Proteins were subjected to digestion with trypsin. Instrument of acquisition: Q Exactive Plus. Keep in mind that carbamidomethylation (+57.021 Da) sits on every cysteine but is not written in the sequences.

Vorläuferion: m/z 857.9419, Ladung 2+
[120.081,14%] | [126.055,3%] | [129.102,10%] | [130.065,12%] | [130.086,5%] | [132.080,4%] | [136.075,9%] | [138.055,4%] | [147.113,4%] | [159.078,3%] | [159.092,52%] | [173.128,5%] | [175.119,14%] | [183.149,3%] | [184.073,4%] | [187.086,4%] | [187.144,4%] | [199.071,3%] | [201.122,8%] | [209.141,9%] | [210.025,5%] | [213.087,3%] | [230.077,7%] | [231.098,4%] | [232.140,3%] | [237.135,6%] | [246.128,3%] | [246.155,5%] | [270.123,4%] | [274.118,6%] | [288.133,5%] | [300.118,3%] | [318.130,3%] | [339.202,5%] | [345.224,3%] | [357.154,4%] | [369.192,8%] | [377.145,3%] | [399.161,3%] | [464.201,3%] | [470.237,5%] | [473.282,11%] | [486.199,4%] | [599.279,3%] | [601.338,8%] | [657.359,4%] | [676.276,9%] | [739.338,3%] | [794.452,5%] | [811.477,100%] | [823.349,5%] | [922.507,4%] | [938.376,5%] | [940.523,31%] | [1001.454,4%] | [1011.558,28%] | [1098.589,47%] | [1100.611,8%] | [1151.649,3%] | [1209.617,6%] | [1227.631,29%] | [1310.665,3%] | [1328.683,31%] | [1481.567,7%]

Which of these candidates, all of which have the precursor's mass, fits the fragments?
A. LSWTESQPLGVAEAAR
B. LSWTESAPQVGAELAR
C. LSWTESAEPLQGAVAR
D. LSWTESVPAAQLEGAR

(C)
b and y ions matched to peaks: 7 for A, 8 for B, 13 for C and 7 for D.

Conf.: 99%
Annotation:
* 159.08 = int SA
* 159.09 = imm W
* 173.13 = a2
* 175.12 = y1
* 201.12 = b2
* 213.09 = int TE-H2O
* 231.10 = int TE
* 246.16 = y2
* 270.12 = int WT-H2O
* 274.12 = int SW
* 288.13 = int WT
* 300.12 = int TES-H2O
* 318.13 = int TES
* 339.20 = int PLQ
* 345.22 = y3
* 369.19 = b3-H2O
* 470.24 = b4-H2O
* 473.28 = y5
* 599.28 = b5-H2O
* 601.34 = y6
* 794.45 = y8-NH3
* 811.48 = y8
* 922.51 = y9-H2O
* 940.52 = y9
* 1001.45 = b9
* 1011.56 = y10
* 1098.59 = y11
* 1209.62 = y12-H2O
* 1227.63 = y12
* 1310.67 = y13-H2O
* 1328.68 = y13